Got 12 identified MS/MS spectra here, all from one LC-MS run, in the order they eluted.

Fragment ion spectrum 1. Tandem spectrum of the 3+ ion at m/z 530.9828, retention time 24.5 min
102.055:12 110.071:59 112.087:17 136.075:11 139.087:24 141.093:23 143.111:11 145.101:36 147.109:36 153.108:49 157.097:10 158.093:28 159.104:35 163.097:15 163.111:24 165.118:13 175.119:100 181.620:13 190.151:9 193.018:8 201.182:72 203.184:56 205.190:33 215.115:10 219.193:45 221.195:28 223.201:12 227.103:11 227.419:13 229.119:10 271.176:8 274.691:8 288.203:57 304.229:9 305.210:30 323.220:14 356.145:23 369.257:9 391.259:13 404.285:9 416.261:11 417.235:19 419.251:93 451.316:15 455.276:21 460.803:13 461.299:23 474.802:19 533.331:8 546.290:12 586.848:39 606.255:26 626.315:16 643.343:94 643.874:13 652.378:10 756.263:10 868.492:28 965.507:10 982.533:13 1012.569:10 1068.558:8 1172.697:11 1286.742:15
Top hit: [iTRAQ8plex]-NPK[iTRAQ8plex]PEELR 98%
What each peak is:
102.055 12 Imm-E
110.071 59 ?
112.087 17 Imm-R-NH3
136.075 11 ?
139.087 24 ?
141.093 23 ?
143.111 11 ?
145.101 36 ?
147.109 36 ?
153.108 49 ?
157.097 10 ?
158.093 28 y1-NH3
159.104 35 ?
163.097 15 ?
163.111 24 ?
165.118 13 ?
175.119 100 y1
181.620 13 ?
190.151 9 ?
193.018 8 ?
201.182 72 ?
203.184 56 ?
205.190 33 ?
215.115 10 ?
219.193 45 ?
221.195 28 ?
223.201 12 ?
227.103 11 ?
227.419 13 ?
229.119 10 ?
271.176 8 y2-NH3
274.691 8 ?
288.203 57 y2
304.229 9 ?
305.210 30 ?
323.220 14 ?
356.145 23 int(PEE)
369.257 9 ?
391.259 13 a1
404.285 9 ?
416.261 11 ?
417.235 19 ?
419.251 93 ?
451.316 15 ?
455.276 21 ?
460.803 13 ?
461.299 23 ?
474.802 19 ?
533.331 8 ?
546.290 12 y4
586.848 39 y7++
606.255 26 ?
626.315 16 y5-NH3
643.343 94 y5
643.874 13 ?
652.378 10 b6++
756.263 10 ?
868.492 28 ?
965.507 10 ?
982.533 13 ?
1012.569 10 ?
1068.558 8 ?
1172.697 11 y7
1286.742 15 ?

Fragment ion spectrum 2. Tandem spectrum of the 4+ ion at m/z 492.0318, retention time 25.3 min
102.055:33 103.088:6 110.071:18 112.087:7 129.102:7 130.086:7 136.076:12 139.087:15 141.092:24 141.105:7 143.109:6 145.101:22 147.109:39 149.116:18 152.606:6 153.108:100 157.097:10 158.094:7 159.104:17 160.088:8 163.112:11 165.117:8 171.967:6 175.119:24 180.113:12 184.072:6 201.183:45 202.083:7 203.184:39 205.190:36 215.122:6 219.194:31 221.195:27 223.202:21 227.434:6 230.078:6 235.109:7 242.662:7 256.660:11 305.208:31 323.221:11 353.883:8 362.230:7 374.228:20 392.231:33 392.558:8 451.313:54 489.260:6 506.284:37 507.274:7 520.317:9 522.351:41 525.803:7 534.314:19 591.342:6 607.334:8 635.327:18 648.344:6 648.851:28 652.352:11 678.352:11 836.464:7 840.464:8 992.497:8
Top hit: [iTRAQ8plex]-SNEK[iTRAQ8plex]NDFAK[iTRAQ8plex] 99%
What each peak is:
102.055 33 Imm-E
103.088 6 ?
110.071 18 ?
112.087 7 ?
129.102 7 ?
130.086 7 ?
136.076 12 ?
139.087 15 ?
141.092 24 ?
141.105 7 ?
143.109 6 ?
145.101 22 ?
147.109 39 ?
149.116 18 ?
152.606 6 ?
153.108 100 ?
157.097 10 ?
158.094 7 ?
159.104 17 ?
160.088 8 ?
163.112 11 ?
165.117 8 ?
171.967 6 ?
175.119 24 ?
180.113 12 ?
184.072 6 ?
201.183 45 ?
202.083 7 ?
203.184 39 ?
205.190 36 ?
215.122 6 ?
219.194 31 ?
221.195 27 ?
223.202 21 ?
227.434 6 ?
230.078 6 ?
235.109 7 ?
242.662 7 ?
256.660 11 ?
305.208 31 intact tag
323.221 11 ?
353.883 8 ?
362.230 7 ?
374.228 20 ?
392.231 33 ?
392.558 8 ?
451.313 54 y1
489.260 6 b2-NH3
506.284 37 b2
507.274 7 ?
520.317 9 ?
522.351 41 y2
525.803 7 b4-NH3++
534.314 19 b4++
591.342 6 b5++
607.334 8 a3
635.327 18 b3
648.344 6 ?
648.851 28 b6++
652.352 11 ?
678.352 11 ?
836.464 7 ?
840.464 8 ?
992.497 8 ?

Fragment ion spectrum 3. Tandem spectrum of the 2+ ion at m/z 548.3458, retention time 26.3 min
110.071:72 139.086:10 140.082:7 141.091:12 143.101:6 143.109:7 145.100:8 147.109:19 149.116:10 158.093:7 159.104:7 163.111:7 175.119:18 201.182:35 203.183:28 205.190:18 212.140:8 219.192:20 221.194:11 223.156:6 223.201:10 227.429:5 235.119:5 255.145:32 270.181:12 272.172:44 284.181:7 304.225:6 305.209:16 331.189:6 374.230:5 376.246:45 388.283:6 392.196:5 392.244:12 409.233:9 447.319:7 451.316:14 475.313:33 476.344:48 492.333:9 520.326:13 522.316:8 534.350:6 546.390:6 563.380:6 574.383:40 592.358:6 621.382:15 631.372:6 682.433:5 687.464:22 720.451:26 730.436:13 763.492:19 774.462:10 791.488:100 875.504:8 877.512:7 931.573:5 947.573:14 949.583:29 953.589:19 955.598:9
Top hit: [iTRAQ8plex]-AVVLHPR 99%
What each peak is:
110.071 72 Imm-H
139.086 10 ?
140.082 7 ?
141.091 12 ?
143.101 6 ?
143.109 7 ?
145.100 8 ?
147.109 19 ?
149.116 10 ?
158.093 7 y1-NH3
159.104 7 ?
163.111 7 ?
175.119 18 y1
201.182 35 ?
203.183 28 ?
205.190 18 ?
212.140 8 ?
219.192 20 ?
221.194 11 ?
223.156 6 ?
223.201 10 ?
227.429 5 ?
235.119 5 ?
255.145 32 y2-NH3
270.181 12 ?
272.172 44 y2
284.181 7 ?
304.225 6 ?
305.209 16 ?
331.189 6 ?
374.230 5 ?
376.246 45 b1
388.283 6 ?
392.196 5 y3-NH3
392.244 12 ?
409.233 9 y3
447.319 7 a2
451.316 14 ?
475.313 33 b2
476.344 48 ?
492.333 9 ?
520.326 13 ?
522.316 8 y4
534.350 6 ?
546.390 6 a3
563.380 6 ?
574.383 40 b3
592.358 6 ?
621.382 15 y5
631.372 6 ?
682.433 5 ?
687.464 22 b4
720.451 26 y6
730.436 13 ?
763.492 19 ?
774.462 10 ?
791.488 100 ?
875.504 8 ?
877.512 7 ?
931.573 5 ?
947.573 14 ?
949.583 29 ?
953.589 19 ?
955.598 9 ?

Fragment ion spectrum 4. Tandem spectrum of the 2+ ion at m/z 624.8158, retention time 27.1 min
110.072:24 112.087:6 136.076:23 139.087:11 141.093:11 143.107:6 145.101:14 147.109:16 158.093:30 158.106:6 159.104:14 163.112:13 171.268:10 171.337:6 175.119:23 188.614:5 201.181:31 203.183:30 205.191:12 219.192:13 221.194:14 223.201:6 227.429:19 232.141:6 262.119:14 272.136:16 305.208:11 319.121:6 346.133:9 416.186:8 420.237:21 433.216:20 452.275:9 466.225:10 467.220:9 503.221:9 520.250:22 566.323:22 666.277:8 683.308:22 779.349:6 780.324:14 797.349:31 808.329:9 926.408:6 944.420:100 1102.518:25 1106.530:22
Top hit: [iTRAQ8plex]-FNYSGSGGR 99%
What each peak is:
110.072 24 ?
112.087 6 Imm-R-NH3
136.076 23 Imm-Y
139.087 11 ?
141.093 11 ?
143.107 6 ?
145.101 14 ?
147.109 16 ?
158.093 30 y1-NH3
158.106 6 ?
159.104 14 ?
163.112 13 ?
171.268 10 ?
171.337 6 ?
175.119 23 y1
188.614 5 ?
201.181 31 ?
203.183 30 ?
205.191 12 ?
219.192 13 ?
221.194 14 ?
223.201 6 ?
227.429 19 ?
232.141 6 y2
262.119 14 ?
272.136 16 y3-NH3
305.208 11 ?
319.121 6 ?
346.133 9 ?
416.186 8 y5-NH3
420.237 21 ?
433.216 20 y5
452.275 9 b1
466.225 10 ?
467.220 9 ?
503.221 9 y6-NH3
520.250 22 y6
566.323 22 b2
666.277 8 y7-NH3
683.308 22 y7
779.349 6 y8-H2O
780.324 14 y8-NH3
797.349 31 y8
808.329 9 ?
926.408 6 ?
944.420 100 ?
1102.518 25 ?
1106.530 22 ?

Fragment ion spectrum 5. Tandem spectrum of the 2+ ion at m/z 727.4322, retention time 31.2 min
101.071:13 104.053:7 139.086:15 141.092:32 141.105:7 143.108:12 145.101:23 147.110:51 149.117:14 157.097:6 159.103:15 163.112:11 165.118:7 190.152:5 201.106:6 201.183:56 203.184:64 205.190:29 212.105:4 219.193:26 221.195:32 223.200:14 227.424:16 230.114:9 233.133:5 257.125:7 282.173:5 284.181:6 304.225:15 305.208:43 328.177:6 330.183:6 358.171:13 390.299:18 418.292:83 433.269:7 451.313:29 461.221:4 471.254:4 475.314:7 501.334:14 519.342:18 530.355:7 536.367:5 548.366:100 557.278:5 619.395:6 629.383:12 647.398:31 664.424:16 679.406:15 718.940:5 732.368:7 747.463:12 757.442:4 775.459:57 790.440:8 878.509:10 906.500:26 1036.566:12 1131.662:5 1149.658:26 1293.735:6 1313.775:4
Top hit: [iTRAQ8plex]-ITQQMPK[iTRAQ8plex] 99%
What each peak is:
101.071 13 Imm-Q
104.053 7 Imm-M
139.086 15 ?
141.092 32 ?
141.105 7 ?
143.108 12 ?
145.101 23 ?
147.110 51 ?
149.117 14 ?
157.097 6 ?
159.103 15 ?
163.112 11 ?
165.118 7 ?
190.152 5 ?
201.106 6 ?
201.183 56 ?
203.184 64 ?
205.190 29 ?
212.105 4 ?
219.193 26 ?
221.195 32 ?
223.200 14 ?
227.424 16 ?
230.114 9 ?
233.133 5 ?
257.125 7 ?
282.173 5 ?
284.181 6 ?
304.225 15 ?
305.208 43 intact tag
328.177 6 ?
330.183 6 ?
358.171 13 int(TQQ)
390.299 18 a1
418.292 83 b1
433.269 7 ?
451.313 29 y1
461.221 4 ?
471.254 4 ?
475.314 7 ?
501.334 14 b2-H2O
519.342 18 b2
530.355 7 y2-H2O
536.367 5 ?
548.366 100 y2
557.278 5 ?
619.395 6 a3
629.383 12 b3-H2O
647.398 31 b3
664.424 16 ?
679.406 15 y3
718.940 5 ?
732.368 7 ?
747.463 12 a4
757.442 4 b4-H2O
775.459 57 b4
790.440 8 y4-NH3
878.509 10 ?
906.500 26 b5
1036.566 12 y6
1131.662 5 ?
1149.658 26 ?
1293.735 6 ?
1313.775 4 ?

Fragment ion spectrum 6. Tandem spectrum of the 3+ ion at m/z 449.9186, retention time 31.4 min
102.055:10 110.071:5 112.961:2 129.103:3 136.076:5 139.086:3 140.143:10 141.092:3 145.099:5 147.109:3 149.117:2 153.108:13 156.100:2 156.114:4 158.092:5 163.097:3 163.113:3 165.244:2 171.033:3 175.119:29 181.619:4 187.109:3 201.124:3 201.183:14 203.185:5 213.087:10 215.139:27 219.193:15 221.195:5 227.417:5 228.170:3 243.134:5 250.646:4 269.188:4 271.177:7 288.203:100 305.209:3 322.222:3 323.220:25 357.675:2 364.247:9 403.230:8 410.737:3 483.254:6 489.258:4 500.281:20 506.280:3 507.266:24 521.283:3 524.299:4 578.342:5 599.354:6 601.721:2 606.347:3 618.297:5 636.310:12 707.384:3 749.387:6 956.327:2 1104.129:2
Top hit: [iTRAQ8plex]-LESDVPDLR 99%
What each peak is:
102.055 10 Imm-E
110.071 5 ?
112.961 2 ?
129.103 3 ?
136.076 5 ?
139.086 3 ?
140.143 10 ?
141.092 3 ?
145.099 5 ?
147.109 3 ?
149.117 2 ?
153.108 13 ?
156.100 2 ?
156.114 4 ?
158.092 5 y1-NH3
163.097 3 ?
163.113 3 ?
165.244 2 ?
171.033 3 ?
175.119 29 y1
181.619 4 ?
187.109 3 ?
201.124 3 ?
201.183 14 ?
203.185 5 ?
213.087 10 ?
215.139 27 ?
219.193 15 ?
221.195 5 ?
227.417 5 ?
228.170 3 ?
243.134 5 ?
250.646 4 y4++
269.188 4 ?
271.177 7 y2-NH3
288.203 100 y2
305.209 3 ?
322.222 3 ?
323.220 25 ?
357.675 2 ?
364.247 9 ?
403.230 8 y3
410.737 3 ?
483.254 6 y4-NH3
489.258 4 ?
500.281 20 y4
506.280 3 ?
507.266 24 ?
521.283 3 ?
524.299 4 ?
578.342 5 ?
599.354 6 y5
601.721 2 ?
606.347 3 ?
618.297 5 ?
636.310 12 ?
707.384 3 ?
749.387 6 ?
956.327 2 ?
1104.129 2 ?

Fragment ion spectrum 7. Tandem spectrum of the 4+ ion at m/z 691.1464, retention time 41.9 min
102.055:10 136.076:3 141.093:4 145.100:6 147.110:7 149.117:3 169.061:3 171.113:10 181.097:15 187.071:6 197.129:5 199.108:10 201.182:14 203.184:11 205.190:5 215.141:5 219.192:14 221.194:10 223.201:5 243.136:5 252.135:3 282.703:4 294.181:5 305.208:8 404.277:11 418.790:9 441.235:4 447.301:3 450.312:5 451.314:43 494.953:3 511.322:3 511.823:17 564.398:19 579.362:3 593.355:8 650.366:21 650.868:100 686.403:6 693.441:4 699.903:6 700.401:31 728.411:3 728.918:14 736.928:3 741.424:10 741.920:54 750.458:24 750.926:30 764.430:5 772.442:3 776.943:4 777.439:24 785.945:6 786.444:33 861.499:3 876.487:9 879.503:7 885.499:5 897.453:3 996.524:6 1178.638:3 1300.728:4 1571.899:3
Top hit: [iTRAQ8plex]-VK[iTRAQ8plex]GEYDVTAPTLEGELK[iTRAQ8plex] 99%
What each peak is:
102.055 10 Imm-E
136.076 3 Imm-Y
141.093 4 ?
145.100 6 ?
147.110 7 ?
149.117 3 ?
169.061 3 int(GE-H2O)
171.113 10 int(PT-CO)
181.097 15 int(PT-H2O)
187.071 6 int(GE)
197.129 5 ?
199.108 10 int(PT)
201.182 14 ?
203.184 11 ?
205.190 5 ?
215.141 5 ?
219.192 14 ?
221.194 10 ?
223.201 5 ?
243.136 5 ?
252.135 3 ?
282.703 4 y2++
294.181 5 ?
305.208 8 intact tag
404.277 11 b1
418.790 9 b2++
441.235 4 int(PTLE)
447.301 3 b3++
450.312 5 ?
451.314 43 y1
494.953 3 ?
511.322 3 ?
511.823 17 b4++
564.398 19 y2
579.362 3 ?
593.355 8 b5++
650.366 21 ?
650.868 100 b6++
686.403 6 ?
693.441 4 y3
699.903 6 ?
700.401 31 b7++
728.411 3 ?
728.918 14 ?
736.928 3 ?
741.424 10 ?
741.920 54 b8-H2O++
750.458 24 y4
750.926 30 b8++
764.430 5 ?
772.442 3 ?
776.943 4 ?
777.439 24 b9-H2O++
785.945 6 ?
786.444 33 b9++
861.499 3 y5-H2O
876.487 9 b11-H2O++
879.503 7 y5
885.499 5 b11++
897.453 3 ?
996.524 6 ?
1178.638 3 ?
1300.728 4 b6
1571.899 3 ?

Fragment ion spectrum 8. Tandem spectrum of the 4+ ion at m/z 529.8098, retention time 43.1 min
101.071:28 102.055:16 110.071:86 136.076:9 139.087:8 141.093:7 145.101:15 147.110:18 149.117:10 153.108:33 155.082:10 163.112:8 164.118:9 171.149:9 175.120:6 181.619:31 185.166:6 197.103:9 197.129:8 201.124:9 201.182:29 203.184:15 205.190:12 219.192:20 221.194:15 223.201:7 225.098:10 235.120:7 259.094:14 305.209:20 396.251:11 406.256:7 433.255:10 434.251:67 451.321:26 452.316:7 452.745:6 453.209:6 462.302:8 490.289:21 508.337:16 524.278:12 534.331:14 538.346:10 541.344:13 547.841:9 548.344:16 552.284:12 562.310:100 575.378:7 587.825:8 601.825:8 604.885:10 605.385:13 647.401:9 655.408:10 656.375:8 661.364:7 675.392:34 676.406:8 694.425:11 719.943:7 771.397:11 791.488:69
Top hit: [iTRAQ8plex]-EQIVVDLSHPGVSK[iTRAQ8plex] 90%
What each peak is:
101.071 28 Imm-Q
102.055 16 Imm-E
110.071 86 Imm-H
136.076 9 ?
139.087 8 ?
141.093 7 ?
145.101 15 ?
147.110 18 ?
149.117 10 ?
153.108 33 ?
155.082 10 ?
163.112 8 ?
164.118 9 ?
171.149 9 ?
175.120 6 ?
181.619 31 ?
185.166 6 ?
197.103 9 ?
197.129 8 ?
201.124 9 ?
201.182 29 ?
203.184 15 ?
205.190 12 ?
219.192 20 ?
221.194 15 ?
223.201 7 ?
225.098 10 ?
235.120 7 ?
259.094 14 ?
305.209 20 intact tag
396.251 11 y5++
406.256 7 a1
433.255 10 ?
434.251 67 b1
451.321 26 y1
452.316 7 ?
452.745 6 ?
453.209 6 int(DLSH)
462.302 8 ?
490.289 21 ?
508.337 16 ?
524.278 12 ?
534.331 14 ?
538.346 10 y2
541.344 13 ?
547.841 9 ?
548.344 16 ?
552.284 12 ?
562.310 100 b2
575.378 7 ?
587.825 8 ?
601.825 8 ?
604.885 10 ?
605.385 13 ?
647.401 9 a3
655.408 10 ?
656.375 8 ?
661.364 7 ?
675.392 34 b3
676.406 8 ?
694.425 11 y4
719.943 7 ?
771.397 11 ?
791.488 69 y5

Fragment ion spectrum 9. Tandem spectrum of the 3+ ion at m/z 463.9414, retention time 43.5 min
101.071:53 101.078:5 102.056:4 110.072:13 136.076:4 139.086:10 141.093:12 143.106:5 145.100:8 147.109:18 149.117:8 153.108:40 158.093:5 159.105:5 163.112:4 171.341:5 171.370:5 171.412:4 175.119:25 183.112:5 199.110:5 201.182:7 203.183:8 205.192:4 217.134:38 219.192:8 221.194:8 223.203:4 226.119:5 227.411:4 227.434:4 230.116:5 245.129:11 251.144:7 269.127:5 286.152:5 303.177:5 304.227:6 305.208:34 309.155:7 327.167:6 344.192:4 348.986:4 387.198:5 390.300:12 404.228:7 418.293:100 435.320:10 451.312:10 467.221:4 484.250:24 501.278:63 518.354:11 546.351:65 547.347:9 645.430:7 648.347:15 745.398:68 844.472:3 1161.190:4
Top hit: [iTRAQ8plex]-IQVPFPTQR 99%
What each peak is:
101.071 53 Imm-Q
101.078 5 ?
102.056 4 ?
110.072 13 ?
136.076 4 ?
139.086 10 ?
141.093 12 ?
143.106 5 ?
145.100 8 ?
147.109 18 ?
149.117 8 ?
153.108 40 ?
158.093 5 y1-NH3
159.105 5 ?
163.112 4 ?
171.341 5 ?
171.370 5 ?
171.412 4 ?
175.119 25 y1
183.112 5 ?
199.110 5 int(PT)
201.182 7 ?
203.183 8 ?
205.192 4 ?
217.134 38 int(PF-CO)
219.192 8 ?
221.194 8 ?
223.203 4 ?
226.119 5 ?
227.411 4 ?
227.434 4 ?
230.116 5 ?
245.129 11 int(PF)
251.144 7 y4++
269.127 5 ?
286.152 5 y2-NH3
303.177 5 y2
304.227 6 ?
305.208 34 ?
309.155 7 int(PTQ-H2O)
327.167 6 int(PTQ)
344.192 4 ?
348.986 4 ?
387.198 5 y3-NH3
390.300 12 a1
404.228 7 y3
418.293 100 b1
435.320 10 ?
451.312 10 ?
467.221 4 ?
484.250 24 y4-NH3
501.278 63 y4
518.354 11 a2
546.351 65 b2
547.347 9 ?
645.430 7 b3
648.347 15 y5
745.398 68 y6
844.472 3 y7
1161.190 4 ?

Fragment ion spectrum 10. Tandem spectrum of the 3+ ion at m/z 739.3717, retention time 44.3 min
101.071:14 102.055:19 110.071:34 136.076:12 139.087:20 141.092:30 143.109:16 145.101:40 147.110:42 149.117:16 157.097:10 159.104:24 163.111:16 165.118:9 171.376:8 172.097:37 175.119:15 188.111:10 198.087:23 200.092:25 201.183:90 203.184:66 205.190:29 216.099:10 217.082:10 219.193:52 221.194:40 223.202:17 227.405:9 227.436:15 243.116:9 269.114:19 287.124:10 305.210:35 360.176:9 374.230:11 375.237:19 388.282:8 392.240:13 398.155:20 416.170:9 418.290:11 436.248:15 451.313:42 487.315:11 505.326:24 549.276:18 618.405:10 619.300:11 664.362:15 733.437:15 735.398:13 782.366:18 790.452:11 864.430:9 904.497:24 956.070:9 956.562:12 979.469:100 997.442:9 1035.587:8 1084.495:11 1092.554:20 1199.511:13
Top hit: [iTRAQ8plex]-SLLDGNIDSSQYEDSLR 99%
What each peak is:
101.071 14 Imm-Q
102.055 19 Imm-E
110.071 34 ?
136.076 12 Imm-Y
139.087 20 ?
141.092 30 ?
143.109 16 ?
145.101 40 ?
147.110 42 ?
149.117 16 ?
157.097 10 ?
159.104 24 ?
163.111 16 ?
165.118 9 ?
171.376 8 ?
172.097 37 ?
175.119 15 y1
188.111 10 ?
198.087 23 ?
200.092 25 ?
201.183 90 ?
203.184 66 ?
205.190 29 ?
216.099 10 ?
217.082 10 ?
219.193 52 ?
221.194 40 ?
223.202 17 ?
227.405 9 ?
227.436 15 ?
243.116 9 ?
269.114 19 ?
287.124 10 ?
305.210 35 intact tag
360.176 9 ?
374.230 11 ?
375.237 19 y3
388.282 8 ?
392.240 13 b1
398.155 20 ?
416.170 9 ?
418.290 11 ?
436.248 15 ?
451.313 42 ?
487.315 11 b2-H2O
505.326 24 b2
549.276 18 ?
618.405 10 b3
619.300 11 y5
664.362 15 ?
733.437 15 b4
735.398 13 ?
782.366 18 y6
790.452 11 b5
864.430 9 ?
904.497 24 b6
956.070 9 ?
956.562 12 ?
979.469 100 ?
997.442 9 y8
1035.587 8 ?
1084.495 11 y9
1092.554 20 ?
1199.511 13 y10

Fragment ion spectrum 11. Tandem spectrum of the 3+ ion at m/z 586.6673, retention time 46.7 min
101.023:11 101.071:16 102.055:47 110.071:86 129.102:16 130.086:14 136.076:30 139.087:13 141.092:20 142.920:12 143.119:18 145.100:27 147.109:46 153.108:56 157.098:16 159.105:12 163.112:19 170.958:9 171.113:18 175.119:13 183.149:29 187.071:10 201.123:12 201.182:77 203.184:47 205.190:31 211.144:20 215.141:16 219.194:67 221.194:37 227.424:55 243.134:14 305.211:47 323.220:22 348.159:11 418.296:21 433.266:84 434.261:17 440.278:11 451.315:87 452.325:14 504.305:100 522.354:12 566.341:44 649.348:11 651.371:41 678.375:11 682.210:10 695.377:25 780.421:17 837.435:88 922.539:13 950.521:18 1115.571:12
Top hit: [iTRAQ8plex]-QAFEGLLEDK[iTRAQ8plex] 99%
What each peak is:
101.023 11 ?
101.071 16 Imm-Q
102.055 47 Imm-E
110.071 86 ?
129.102 16 ?
130.086 14 ?
136.076 30 ?
139.087 13 ?
141.092 20 ?
142.920 12 ?
143.119 18 ?
145.100 27 ?
147.109 46 ?
153.108 56 ?
157.098 16 ?
159.105 12 ?
163.112 19 ?
170.958 9 ?
171.113 18 ?
175.119 13 ?
183.149 29 ?
187.071 10 ?
201.123 12 ?
201.182 77 ?
203.184 47 ?
205.190 31 ?
211.144 20 ?
215.141 16 ?
219.194 67 ?
221.194 37 ?
227.424 55 ?
243.134 14 ?
305.211 47 intact tag
323.220 22 ?
348.159 11 ?
418.296 21 ?
433.266 84 b1
434.261 17 ?
440.278 11 ?
451.315 87 y1
452.325 14 ?
504.305 100 b2
522.354 12 ?
566.341 44 y2
649.348 11 ?
651.371 41 b3
678.375 11 ?
682.210 10 ?
695.377 25 y3
780.421 17 b4
837.435 88 b5
922.539 13 ?
950.521 18 b6
1115.571 12 ?

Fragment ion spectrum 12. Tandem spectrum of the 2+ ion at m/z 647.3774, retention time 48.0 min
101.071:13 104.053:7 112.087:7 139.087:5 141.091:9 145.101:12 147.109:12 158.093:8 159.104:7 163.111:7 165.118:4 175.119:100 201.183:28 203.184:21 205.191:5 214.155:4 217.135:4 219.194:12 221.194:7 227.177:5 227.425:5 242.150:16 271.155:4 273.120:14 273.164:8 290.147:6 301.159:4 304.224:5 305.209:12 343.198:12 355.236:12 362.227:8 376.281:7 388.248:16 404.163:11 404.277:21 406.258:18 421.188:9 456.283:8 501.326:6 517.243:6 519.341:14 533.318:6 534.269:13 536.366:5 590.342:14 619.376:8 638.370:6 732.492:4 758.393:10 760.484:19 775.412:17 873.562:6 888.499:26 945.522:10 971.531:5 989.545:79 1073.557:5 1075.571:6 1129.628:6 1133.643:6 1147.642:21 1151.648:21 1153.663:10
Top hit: [iTRAQ8plex]-TLQLLMDR 99%
What each peak is:
101.071 13 Imm-Q
104.053 7 Imm-M
112.087 7 Imm-R-NH3
139.087 5 ?
141.091 9 ?
145.101 12 ?
147.109 12 ?
158.093 8 y1-NH3
159.104 7 ?
163.111 7 ?
165.118 4 ?
175.119 100 y1
201.183 28 ?
203.184 21 ?
205.191 5 ?
214.155 4 ?
217.135 4 ?
219.194 12 ?
221.194 7 ?
227.177 5 ?
227.425 5 ?
242.150 16 ?
271.155 4 ?
273.120 14 y2-NH3
273.164 8 ?
290.147 6 y2
301.159 4 ?
304.224 5 ?
305.209 12 intact tag
343.198 12 ?
355.236 12 int(LQL)
362.227 8 ?
376.281 7 ?
388.248 16 ?
404.163 11 y3-NH3
404.277 21 ?
406.258 18 b1
421.188 9 y3
456.283 8 ?
501.326 6 b2-H2O
517.243 6 y4-NH3
519.341 14 b2
533.318 6 ?
534.269 13 y4
536.366 5 ?
590.342 14 ?
619.376 8 ?
638.370 6 parent-H2O++
732.492 4 a4
758.393 10 y6-NH3
760.484 19 b4
775.412 17 y6
873.562 6 b5
888.499 26 y7
945.522 10 ?
971.531 5 ?
989.545 79 ?
1073.557 5 ?
1075.571 6 ?
1129.628 6 ?
1133.643 6 ?
1147.642 21 ?
1151.648 21 ?
1153.663 10 ?

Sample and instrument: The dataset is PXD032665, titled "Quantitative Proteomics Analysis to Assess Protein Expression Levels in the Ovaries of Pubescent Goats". The sample was obtained from Capra hircus. Recorded for this sample: strain: Anhui white goat; material: ovary; itraq mix: prepubertal and pubertal ovaries. The protease used was trypsin. Acquisition instrument: Q Exactive HF.